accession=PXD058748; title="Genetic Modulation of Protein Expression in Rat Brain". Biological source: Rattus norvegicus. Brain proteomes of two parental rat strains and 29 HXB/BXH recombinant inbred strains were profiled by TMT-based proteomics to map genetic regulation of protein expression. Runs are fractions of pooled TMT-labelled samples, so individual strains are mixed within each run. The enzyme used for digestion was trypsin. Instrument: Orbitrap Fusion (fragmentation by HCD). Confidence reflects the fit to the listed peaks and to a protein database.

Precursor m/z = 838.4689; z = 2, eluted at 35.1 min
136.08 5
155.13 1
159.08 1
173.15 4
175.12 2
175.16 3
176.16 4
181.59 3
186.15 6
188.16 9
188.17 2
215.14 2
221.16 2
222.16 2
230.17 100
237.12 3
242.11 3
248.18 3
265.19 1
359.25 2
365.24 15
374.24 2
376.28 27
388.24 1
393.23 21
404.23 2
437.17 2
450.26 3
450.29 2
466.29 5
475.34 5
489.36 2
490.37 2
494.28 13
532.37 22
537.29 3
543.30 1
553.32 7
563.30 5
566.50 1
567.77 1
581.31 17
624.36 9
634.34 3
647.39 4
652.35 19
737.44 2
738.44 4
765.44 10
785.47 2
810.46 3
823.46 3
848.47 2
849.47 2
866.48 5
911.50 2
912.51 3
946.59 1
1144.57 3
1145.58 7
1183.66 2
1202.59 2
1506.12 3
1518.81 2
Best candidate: [TMT6plex]-YTSALTYDGVK[TMT6plex]
Certainty: 0.99
Modified residues: a TMT 6/10/11-plex tag on the N-terminus and a TMT 6/10/11-plex tag on K11 | Molecular formula: C71[13C]8H124N14[15N]2O23 | Theoretical neutral mass: 1674.9234 Da | Matched intensity: 76% | Bond coverage: 10 of 10 | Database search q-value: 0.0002 | Species: Rattus norvegicus | Precursor neutral mass: 1674.923 Da
Assigned peaks: 376.28 (y1 +K[TMT6plex]), 475.34 (y2 +V), 532.37 (y3 +G), 647.39 (y4 +D), 810.46 (y5 +Y), 911.50 (y6 +T), 393.23 (b1 +[TMT6plex]-Y), 494.28 (b2 +T), 581.31 (b3 +S), 652.35 (b4 +A), 765.44 (b5 +L), 866.48 (b6 +T), 1144.57 (b8 +YD), 359.25 (y1-NH3), 563.30 (b3-H2O), 634.34 (b4-H2O), 848.47 (b6-H2O), 365.24 (a1), 466.29 (a2), 553.32 (a3), 624.36 (a4), 737.44 (a5), 159.08 (internal-SA), 215.14 (internal-LT), 437.17 (internal-TYDG), 136.08 (immonium Y), 230.17 (tag ion)